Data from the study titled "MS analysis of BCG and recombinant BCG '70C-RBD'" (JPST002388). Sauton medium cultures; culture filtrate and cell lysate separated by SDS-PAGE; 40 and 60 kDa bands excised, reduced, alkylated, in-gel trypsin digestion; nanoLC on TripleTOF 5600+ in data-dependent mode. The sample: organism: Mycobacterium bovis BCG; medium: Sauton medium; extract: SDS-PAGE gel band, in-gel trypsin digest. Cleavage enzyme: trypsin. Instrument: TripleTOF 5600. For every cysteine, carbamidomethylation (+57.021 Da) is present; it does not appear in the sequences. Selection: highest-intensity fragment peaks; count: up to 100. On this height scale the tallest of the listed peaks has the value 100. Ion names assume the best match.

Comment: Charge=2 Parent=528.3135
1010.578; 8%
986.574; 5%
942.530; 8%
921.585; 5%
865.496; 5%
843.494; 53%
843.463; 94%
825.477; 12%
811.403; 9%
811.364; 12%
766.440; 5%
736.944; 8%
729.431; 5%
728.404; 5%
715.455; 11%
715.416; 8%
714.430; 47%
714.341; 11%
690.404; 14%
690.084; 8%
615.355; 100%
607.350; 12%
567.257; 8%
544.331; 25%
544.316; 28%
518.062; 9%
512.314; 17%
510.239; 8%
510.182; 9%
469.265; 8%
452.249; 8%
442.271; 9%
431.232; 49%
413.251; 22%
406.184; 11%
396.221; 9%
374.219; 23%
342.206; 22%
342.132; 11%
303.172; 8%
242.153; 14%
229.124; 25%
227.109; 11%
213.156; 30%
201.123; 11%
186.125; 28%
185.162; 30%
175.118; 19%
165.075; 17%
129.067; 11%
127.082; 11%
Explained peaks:
175.118,y1
303.172,y3
374.219,y4
431.232,y5
544.316,y6
615.355,y7
714.430,y8
843.463,y9
942.530,y10
213.156,b2
342.206,b3
512.314,b5
229.124,y2-NH3
185.162,a2
129.067,int. GA
Ranking:
1) LVEVALGAGAR [0.99]
Molecular formula: C46H82N14O14 | Theoretical neutral mass: 1054.6135 Da | Error: -1.0 ppm | Explained intensity: 55% | Backbone bonds with an ion: 9 of 10 | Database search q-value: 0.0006 | Measured neutral mass: 1054.612 Da